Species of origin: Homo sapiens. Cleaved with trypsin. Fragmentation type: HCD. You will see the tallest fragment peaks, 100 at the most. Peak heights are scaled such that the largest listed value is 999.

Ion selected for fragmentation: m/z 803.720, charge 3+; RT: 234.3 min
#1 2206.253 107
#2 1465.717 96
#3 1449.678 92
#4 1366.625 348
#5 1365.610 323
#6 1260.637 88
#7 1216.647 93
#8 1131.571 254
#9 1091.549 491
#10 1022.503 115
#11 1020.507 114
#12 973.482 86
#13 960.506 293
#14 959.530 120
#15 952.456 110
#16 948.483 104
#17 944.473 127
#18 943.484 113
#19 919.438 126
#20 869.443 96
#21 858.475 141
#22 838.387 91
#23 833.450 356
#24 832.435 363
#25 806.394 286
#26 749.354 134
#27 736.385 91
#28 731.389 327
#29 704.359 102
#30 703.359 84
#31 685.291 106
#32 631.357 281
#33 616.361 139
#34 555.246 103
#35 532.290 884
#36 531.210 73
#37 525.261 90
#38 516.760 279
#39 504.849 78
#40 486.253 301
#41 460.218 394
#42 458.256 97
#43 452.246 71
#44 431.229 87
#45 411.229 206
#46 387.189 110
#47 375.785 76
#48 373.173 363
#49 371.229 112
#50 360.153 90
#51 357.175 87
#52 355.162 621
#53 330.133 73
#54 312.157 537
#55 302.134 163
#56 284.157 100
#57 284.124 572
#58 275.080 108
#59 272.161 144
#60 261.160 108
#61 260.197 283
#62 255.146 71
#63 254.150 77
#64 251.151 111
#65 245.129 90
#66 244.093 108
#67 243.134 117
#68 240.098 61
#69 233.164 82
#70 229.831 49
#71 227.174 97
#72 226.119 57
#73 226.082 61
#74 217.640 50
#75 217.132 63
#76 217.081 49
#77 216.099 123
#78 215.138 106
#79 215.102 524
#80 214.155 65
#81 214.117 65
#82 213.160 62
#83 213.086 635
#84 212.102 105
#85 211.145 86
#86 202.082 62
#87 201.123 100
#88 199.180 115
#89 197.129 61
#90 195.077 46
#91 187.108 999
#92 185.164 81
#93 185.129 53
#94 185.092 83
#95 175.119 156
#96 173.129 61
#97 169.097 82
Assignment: DVSALFPDVVNC[Carbamidomethyl]MQTDNLELK selected as M+1
ID confidence: 90%
From protein: AP-1 complex subunit beta-1 (AP1B1, Q10567) | Protein positions: 46-66
Annotated peaks: 260.197 (y2) | 616.361 (y5) | 731.389 (y6) | 832.435 (y7) | 960.506 (y8) | 1091.549 (y9) | 1365.610 (y11) | 215.102 (b2) | 302.134 (b3) | 373.173 (b4) | 486.253 (b5) | 944.473 (b9) | 371.229 (y3-H2O) | 943.484 (y8-NH3) | 284.124 (b3-H2O) | 355.162 (b4-H2O) | 187.108 (a2) | 254.150 (internal SAL-H2O) | 272.161 (internal SAL) | 312.157 (internal PDV) | 357.175 (internal NLE) | 360.153 (internal FPD) | 1366.625 (y11+i)